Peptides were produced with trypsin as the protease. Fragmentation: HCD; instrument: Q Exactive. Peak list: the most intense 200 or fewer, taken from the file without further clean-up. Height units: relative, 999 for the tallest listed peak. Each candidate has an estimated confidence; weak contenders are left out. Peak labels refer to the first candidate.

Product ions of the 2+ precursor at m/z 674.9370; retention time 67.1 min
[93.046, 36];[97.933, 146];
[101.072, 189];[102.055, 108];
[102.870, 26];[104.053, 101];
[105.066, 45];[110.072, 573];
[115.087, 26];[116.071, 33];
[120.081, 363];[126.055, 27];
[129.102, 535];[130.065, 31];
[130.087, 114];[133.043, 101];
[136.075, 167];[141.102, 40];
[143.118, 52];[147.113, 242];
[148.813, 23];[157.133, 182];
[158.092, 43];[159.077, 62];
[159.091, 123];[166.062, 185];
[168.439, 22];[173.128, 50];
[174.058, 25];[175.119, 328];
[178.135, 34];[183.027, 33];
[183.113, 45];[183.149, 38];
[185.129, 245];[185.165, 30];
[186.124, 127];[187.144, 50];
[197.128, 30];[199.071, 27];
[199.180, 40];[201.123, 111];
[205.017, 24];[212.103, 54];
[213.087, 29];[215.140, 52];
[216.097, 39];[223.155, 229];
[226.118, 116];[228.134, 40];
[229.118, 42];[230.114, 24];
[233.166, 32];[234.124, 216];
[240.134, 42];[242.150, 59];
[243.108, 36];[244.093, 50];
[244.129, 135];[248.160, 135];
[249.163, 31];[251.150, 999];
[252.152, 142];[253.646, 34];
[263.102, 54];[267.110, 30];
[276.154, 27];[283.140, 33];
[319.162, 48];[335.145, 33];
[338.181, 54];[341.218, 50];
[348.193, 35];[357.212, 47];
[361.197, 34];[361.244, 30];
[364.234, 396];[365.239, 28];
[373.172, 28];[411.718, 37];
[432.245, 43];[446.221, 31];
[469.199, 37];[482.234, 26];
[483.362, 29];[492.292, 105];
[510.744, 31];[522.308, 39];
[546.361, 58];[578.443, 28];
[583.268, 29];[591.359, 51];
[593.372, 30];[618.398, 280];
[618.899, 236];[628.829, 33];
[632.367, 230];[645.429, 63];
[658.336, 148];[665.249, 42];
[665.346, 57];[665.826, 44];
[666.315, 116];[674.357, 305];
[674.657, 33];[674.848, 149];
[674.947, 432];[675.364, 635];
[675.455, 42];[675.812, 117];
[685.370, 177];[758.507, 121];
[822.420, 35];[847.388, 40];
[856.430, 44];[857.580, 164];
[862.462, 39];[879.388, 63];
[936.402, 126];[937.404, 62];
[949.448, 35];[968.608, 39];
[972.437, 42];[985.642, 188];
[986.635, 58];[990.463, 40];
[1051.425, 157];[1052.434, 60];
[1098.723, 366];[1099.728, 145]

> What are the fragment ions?
101.072 (Q immonium), 110.072 (H immonium), 129.102 (y(1)-H2O), 130.087 (y(1)-NH3), 147.113 (y(1)), 223.155 (a(2)), 248.160 (y(2)), 249.163 (y(2) iso1), 251.150 (b(2)), 252.152 (b(2) iso1), 341.218 (int. LQV), 361.244 (y(3)), 364.234 (b(3)), 365.239 (b(3) iso1), 492.292 (b(4)), 546.361 (y(4)), 591.359 (b(5)), 593.372 (b(10)-NH3²⁺), 618.398 (y(10)²⁺), 618.899 (y(10)²⁺ iso1), 645.429 (y(5)), 758.507 (y(6)), 857.580 (y(7)), 968.608 (y(8)-NH3), 985.642 (y(8)), 1098.723 (y(9)), 1099.728 (y(9) iso1)

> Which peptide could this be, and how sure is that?
LHLQVIVK(cam)ITK, 90%

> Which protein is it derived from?
Vitellogenin (NEMVEDRAFT_v1g205229, A7S177), residues 1370 to 1380.